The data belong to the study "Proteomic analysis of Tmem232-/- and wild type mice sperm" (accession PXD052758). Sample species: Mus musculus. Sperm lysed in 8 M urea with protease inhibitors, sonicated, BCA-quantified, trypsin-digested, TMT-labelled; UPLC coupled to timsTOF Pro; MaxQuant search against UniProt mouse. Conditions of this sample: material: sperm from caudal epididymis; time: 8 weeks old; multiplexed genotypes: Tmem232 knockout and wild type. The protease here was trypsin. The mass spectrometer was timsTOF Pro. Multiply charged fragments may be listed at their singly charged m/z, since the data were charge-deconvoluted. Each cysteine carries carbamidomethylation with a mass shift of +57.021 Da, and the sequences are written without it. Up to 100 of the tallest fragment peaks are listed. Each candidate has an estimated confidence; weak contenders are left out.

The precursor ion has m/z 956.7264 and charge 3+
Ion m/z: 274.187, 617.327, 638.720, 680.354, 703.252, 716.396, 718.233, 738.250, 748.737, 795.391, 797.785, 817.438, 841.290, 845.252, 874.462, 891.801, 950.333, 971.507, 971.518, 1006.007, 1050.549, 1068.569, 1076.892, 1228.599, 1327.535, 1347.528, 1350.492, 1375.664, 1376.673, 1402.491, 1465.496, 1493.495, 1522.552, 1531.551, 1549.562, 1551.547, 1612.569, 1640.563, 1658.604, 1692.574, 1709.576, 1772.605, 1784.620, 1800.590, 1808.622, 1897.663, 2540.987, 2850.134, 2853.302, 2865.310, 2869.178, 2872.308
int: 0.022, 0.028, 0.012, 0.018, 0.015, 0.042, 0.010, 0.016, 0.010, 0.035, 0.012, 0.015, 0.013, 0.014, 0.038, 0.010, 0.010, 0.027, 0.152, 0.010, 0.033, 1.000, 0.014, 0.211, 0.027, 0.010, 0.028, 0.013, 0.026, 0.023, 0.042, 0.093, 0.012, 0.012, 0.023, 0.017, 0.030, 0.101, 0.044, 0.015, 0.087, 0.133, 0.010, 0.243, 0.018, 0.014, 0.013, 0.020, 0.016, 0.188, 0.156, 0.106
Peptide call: SQLCEDHCMDGCFCPPGTVLDDVR
Confidence in the match: 90%
Explained intensity: 69% | Bond coverage: 11 of 23 | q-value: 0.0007 | Protein's organism: Mus musculus
Peak assignments:
y2 274.187
y5 617.327
b10^2 638.720
y6 716.396
b12-18^2 738.250
y7 817.438
y8 874.462
b14-18^2 891.801
y9 971.518
y10-18 1050.549
y10 1068.569
b18^2 1076.892
y11 1228.599
b23^2 1347.528
y12 1375.664
a12 1465.496
b12 1493.495
a13 1612.569
b13 1640.563
a14 1772.605
b14 1800.590
b15 1897.663